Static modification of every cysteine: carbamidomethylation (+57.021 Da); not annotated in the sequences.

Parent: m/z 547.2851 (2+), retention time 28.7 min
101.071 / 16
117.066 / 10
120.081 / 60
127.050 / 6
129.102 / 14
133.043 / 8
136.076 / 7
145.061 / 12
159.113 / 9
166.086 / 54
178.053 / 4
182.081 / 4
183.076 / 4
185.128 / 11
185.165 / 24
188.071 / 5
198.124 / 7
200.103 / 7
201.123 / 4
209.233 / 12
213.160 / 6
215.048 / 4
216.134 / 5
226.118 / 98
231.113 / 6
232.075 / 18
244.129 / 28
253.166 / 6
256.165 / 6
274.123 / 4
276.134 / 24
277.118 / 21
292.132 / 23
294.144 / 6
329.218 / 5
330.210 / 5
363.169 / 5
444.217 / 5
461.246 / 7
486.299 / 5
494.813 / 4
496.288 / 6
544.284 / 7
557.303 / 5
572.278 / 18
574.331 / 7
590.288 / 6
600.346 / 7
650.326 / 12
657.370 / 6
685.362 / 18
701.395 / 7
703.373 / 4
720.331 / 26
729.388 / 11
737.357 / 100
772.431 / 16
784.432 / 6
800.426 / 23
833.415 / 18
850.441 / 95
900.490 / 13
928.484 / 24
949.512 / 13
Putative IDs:
* GSVISREAQF - 0.99
Modifications: none
Theoretical neutral mass: 1092.5564 Da
Precursor mass error: -0.7 ppm
Explained intensity: 74%
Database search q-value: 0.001
Neutral mass: 1092.556 Da
Peaks accounted for: y1 (166.086); y2 (294.144); y5 (650.326); y6 (737.357); y7 (850.441); y8 (949.512); b2 (145.061); b3 (244.129); b6 (600.346); b7 (729.388); b8 (800.426); b9 (928.484); y2-H2O (276.134); y2-NH3 (277.118); y6-NH3 (720.331); y7-NH3 (833.415); b2-H2O (127.050); b3-H2O (226.118); a2 (117.066); a3 (216.134); a7 (701.395); a8 (772.431); a9 (900.490); int VI-CO (185.165); int AQ (200.103); int IS (201.123); int VI (213.160); int SREA (444.217); immonium Q (101.071); immonium F (120.081)

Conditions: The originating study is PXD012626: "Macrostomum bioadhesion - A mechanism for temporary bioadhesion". Taxonomy: Macrostomum lignano. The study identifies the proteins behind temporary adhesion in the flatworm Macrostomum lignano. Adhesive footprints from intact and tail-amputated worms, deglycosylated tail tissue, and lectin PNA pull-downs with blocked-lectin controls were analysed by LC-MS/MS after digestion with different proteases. The peptides result from digestion with chymotrypsin. Spectra from Q Exactive, fragmentation method HCD.